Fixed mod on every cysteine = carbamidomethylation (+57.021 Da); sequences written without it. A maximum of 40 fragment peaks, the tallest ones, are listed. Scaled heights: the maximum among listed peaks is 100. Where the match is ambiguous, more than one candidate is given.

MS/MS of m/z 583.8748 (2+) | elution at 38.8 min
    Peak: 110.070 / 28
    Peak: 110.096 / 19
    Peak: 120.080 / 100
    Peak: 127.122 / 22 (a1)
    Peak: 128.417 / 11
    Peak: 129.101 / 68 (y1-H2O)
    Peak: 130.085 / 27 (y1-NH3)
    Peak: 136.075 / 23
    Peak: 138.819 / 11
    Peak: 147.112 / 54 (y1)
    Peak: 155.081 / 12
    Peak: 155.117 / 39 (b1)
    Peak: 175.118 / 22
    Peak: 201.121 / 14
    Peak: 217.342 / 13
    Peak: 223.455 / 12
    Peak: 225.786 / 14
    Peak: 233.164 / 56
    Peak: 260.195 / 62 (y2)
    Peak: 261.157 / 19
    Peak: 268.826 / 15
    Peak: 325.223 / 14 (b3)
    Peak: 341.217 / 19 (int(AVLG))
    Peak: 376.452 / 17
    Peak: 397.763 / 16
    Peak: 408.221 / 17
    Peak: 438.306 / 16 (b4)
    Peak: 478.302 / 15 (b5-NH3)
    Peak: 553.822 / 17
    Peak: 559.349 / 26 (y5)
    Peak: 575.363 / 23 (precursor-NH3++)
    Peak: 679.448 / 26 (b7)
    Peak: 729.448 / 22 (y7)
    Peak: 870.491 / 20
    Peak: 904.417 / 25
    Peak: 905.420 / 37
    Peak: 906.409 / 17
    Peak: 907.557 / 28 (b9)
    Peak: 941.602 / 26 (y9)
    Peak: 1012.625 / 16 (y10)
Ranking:
  [+26.0157]-KAVLGLALDLK (prob. 0.90)
PTMs: an acetaldehyde adduct on the N-terminus | Calculated monoisotopic mass: 1165.7434 Da | Bonds covered: 8 of 10 | Organism: Flavobacterium johnsoniae | Measured neutral mass: 1165.735 Da | Stretches of unproven order: G5-L6, L8-D9

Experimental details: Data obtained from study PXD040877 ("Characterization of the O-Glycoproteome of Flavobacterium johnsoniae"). The origin of the sample is Flavobacterium johnsoniae UW101. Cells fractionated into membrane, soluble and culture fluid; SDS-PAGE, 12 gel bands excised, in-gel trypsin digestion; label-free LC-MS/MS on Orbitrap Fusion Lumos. Sample details: strain: UW101; material: soluble fraction; extract: SDS-PAGE gel bands, trypsin digest. Digestion enzyme: trypsin. MS/MS acquired on Orbitrap Fusion Lumos.